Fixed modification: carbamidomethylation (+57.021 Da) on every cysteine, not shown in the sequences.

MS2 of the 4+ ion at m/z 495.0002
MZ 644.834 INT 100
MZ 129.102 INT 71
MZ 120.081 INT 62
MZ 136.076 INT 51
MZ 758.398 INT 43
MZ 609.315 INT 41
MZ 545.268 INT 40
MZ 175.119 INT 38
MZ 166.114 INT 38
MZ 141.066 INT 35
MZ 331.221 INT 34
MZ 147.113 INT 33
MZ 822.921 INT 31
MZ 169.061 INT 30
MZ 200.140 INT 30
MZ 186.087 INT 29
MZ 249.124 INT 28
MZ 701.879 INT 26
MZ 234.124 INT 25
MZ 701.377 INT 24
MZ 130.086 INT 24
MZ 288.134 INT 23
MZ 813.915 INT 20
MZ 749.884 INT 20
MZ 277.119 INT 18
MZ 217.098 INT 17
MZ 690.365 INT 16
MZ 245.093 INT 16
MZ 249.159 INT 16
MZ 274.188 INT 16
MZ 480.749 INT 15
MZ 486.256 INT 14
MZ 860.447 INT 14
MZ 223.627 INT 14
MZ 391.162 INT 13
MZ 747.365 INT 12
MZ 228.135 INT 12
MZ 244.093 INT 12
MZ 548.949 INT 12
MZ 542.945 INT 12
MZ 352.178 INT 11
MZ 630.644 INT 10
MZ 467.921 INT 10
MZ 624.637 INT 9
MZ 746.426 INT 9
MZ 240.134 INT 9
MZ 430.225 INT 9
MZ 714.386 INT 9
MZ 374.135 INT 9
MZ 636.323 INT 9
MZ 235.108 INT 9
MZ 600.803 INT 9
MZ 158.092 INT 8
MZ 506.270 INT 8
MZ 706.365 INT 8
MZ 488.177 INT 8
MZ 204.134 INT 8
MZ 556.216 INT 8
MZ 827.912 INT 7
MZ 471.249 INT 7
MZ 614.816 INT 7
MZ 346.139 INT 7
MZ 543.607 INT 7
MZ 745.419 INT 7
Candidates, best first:
* ANFENLAKEKEQEDRR (confident)
Chemical formula: C82H133N27O30; Theoretical neutral mass: 1975.9712 Da; Bond coverage: 12 of 15; Taxon: Homo sapiens; Order not fixed by the main ion series: A1-N2, K10-E11, Q12-E13
Ions assigned: imm F (120.081), a2 (158.092), y2²⁺ (166.114), b2-NH3 (169.061), y1 (175.119), b2 (186.087), int AK (200.140), y3²⁺ (223.627), int NL (228.135), int EN (244.093), int FE-CO (249.124), int FE (277.119), y2 (331.221), y5²⁺ (352.178), int NFE (391.162), y10³⁺ (430.225), y11³⁺ (467.921), y7²⁺ (480.749), y8²⁺ (545.268), y13³⁺ (548.949), y9-NH3²⁺ (600.803), y9²⁺ (609.315), y10-NH3²⁺ (636.323), y10²⁺ (644.834), y11²⁺ (701.377), y11²⁺ 13C (701.879), y12-NH3²⁺ (749.884), y12²⁺ (758.398), y13-H2O²⁺ (813.915), y13²⁺ (822.921)

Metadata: Sampled organism(s): Homo sapiens. Proteins were proteolysed with trypsin. Fragment ions were generated by HCD.